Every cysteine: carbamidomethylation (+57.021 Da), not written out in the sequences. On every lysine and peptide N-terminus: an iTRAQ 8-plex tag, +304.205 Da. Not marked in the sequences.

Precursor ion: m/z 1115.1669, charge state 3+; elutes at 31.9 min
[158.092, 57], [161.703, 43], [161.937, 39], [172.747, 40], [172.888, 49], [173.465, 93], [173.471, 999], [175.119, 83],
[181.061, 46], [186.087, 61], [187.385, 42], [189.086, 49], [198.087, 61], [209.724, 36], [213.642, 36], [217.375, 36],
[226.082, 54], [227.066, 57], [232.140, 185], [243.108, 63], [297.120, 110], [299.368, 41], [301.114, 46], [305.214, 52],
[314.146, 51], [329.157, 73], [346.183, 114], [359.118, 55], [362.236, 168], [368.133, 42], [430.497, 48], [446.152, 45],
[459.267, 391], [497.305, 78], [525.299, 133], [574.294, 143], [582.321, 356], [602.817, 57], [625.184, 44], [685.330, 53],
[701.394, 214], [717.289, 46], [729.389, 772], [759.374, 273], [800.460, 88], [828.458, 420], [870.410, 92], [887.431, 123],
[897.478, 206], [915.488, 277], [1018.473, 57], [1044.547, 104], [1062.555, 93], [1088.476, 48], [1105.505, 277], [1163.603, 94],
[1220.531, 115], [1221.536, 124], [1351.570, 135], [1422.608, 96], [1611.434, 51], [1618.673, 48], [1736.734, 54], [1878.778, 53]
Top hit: GYGFVSFTSQDDAQNAMDSMQGQDLNGR, 99%
Mods: only the fixed ones; Chemical formula: C132[13C]7H211N40[15N]O51S2; Bonds covered: 20 of 27; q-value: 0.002; Neutral mass: 3342.479 Da; Residues the ladder does not order: S9-N15, G22-Q23
Assignments:
ion	m/z
y1-17	158.092
y1	175.119
NA internal	186.087
TS internal	189.086
y2	232.140
QN internal	243.108
GQD internal	301.114
intact tag	305.214
AQN internal	314.146
y3-17	329.157
y3	346.183
QDD internal	359.118
b1	362.236
SQDD internal	446.152
y4	459.267
a2	497.305
b2	525.299
y5	574.294
b3	582.321
y6-17	685.330
a4	701.394
b4	729.389
y7	759.374
a5	800.460
b5	828.458
y8-17	870.410
y8	887.431
b6-18	897.478
b6	915.488
y9	1018.473
b7-18	1044.547
b7	1062.555
y10-17	1088.476
y10	1105.505
b8	1163.603
y11	1220.531
y11 M+1	1221.536
y12	1351.570
y13	1422.608

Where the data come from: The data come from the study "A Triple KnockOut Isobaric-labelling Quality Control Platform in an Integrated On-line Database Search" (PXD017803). The sample was taken from Saccharomyces cerevisiae. The digestion used trypsin. The technique used to fragment the peptides was HCD.